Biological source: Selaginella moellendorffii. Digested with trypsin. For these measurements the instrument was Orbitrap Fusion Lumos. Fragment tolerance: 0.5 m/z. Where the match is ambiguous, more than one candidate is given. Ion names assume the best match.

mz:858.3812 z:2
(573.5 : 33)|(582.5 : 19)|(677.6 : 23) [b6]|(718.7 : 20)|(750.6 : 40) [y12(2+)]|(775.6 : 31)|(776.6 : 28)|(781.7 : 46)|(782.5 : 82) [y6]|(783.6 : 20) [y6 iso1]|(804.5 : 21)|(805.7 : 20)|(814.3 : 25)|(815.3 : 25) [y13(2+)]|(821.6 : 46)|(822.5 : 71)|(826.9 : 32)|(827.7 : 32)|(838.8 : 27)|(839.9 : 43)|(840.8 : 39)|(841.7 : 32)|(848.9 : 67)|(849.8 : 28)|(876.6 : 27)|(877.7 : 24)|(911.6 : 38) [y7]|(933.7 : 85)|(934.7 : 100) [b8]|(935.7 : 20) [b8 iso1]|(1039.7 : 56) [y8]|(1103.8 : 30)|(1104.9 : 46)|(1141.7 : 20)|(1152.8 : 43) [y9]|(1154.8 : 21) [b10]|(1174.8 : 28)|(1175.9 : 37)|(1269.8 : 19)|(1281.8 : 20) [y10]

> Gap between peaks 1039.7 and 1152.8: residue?
Subtraction gives 113.1, which matches the residue mass of leucine or isoleucine (L/I) (113.1).

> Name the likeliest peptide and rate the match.
SEFAEIQEGYNDWK
Match confidence: 99%

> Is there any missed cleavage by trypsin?
Missed sites: 0.

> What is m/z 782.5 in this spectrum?
That peak, m/z 782.5, is y6: the last 6 residues (GYNDWK), charge 1+.